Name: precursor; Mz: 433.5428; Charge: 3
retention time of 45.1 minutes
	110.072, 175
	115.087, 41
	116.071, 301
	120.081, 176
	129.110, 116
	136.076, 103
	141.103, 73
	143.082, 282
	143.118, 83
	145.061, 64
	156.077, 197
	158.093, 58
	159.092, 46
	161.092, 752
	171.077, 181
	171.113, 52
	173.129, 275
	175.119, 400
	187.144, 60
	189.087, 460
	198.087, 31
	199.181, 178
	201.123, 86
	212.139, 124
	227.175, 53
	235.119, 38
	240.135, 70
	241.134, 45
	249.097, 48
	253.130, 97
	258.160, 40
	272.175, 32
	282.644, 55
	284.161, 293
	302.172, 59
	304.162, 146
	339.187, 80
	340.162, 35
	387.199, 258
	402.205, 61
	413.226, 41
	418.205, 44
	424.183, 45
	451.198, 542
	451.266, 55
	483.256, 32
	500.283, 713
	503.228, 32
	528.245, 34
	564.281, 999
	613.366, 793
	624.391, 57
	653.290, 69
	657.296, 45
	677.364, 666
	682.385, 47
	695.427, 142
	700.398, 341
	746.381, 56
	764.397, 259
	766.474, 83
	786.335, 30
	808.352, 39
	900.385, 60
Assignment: IWVNEEDHTR
Probability: 85%
Other candidates: something else, 15%
Theoretical neutral mass: 1297.6051 Da
Precursor error: +1.1 ppm
Intensity explained: 9%
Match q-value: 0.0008
Protein match: Creatine kinase U-type, mitochondrial (CKMT1A, P12532)
Termini: one end was not made by the enzyme
Order taken from the database: I1-V3, E6-D7, H8-T9
Fragment assignments:
	110.072, 175 immonium H
	115.087, 41 unknown
	116.071, 301 unknown
	120.081, 176 unknown
	129.110, 116 unknown
	136.076, 103 unknown
	141.103, 73 unknown
	143.082, 282 unknown
	143.118, 83 unknown
	145.061, 64 unknown
	156.077, 197 unknown
	158.093, 58 y1-NH3
	159.092, 46 immonium W
	161.092, 752 unknown
	171.077, 181 unknown
	171.113, 52 unknown
	173.129, 275 unknown
	175.119, 400 y1
	187.144, 60 unknown
	189.087, 460 unknown
	198.087, 31 unknown
	199.181, 178 unknown
	201.123, 86 unknown
	212.139, 124 unknown
	227.175, 53 unknown
	235.119, 38 unknown
	240.135, 70 unknown
	241.134, 45 unknown
	249.097, 48 unknown
	253.130, 97 unknown
	258.160, 40 y2-H2O
	272.175, 32 a2
	282.644, 55 unknown
	284.161, 293 unknown
	302.172, 59 unknown
	304.162, 146 unknown
	339.187, 80 unknown
	340.162, 35 unknown
	387.199, 258 unknown
	402.205, 61 unknown
	413.226, 41 y3
	418.205, 44 unknown
	424.183, 45 unknown
	451.198, 542 unknown
	451.266, 55 unknown
	483.256, 32 unknown
	500.283, 713 unknown
	503.228, 32 b8-H2O++
	528.245, 34 unknown
	564.281, 999 unknown
	613.366, 793 unknown
	624.391, 57 unknown
	653.290, 69 unknown
	657.296, 45 y5
	677.364, 666 unknown
	682.385, 47 unknown
	695.427, 142 unknown
	700.398, 341 unknown
	746.381, 56 unknown
	764.397, 259 unknown
	766.474, 83 unknown
	786.335, 30 y6
	808.352, 39 unknown
	900.385, 60 y7

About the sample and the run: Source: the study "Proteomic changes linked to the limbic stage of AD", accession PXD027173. Source organism: Homo sapiens. Recorded for this sample: material: brain tissue, entorhinal cortex; clinical group: Alzheimer's disease (Braak stage III-IV); extract: NAS-d3 chemical acetylation, unenriched peptides (global proteome and acetylome). Proteolytic enzyme: trypsin. Note that the data were acquired on Q Exactive HF with HCD fragmentation.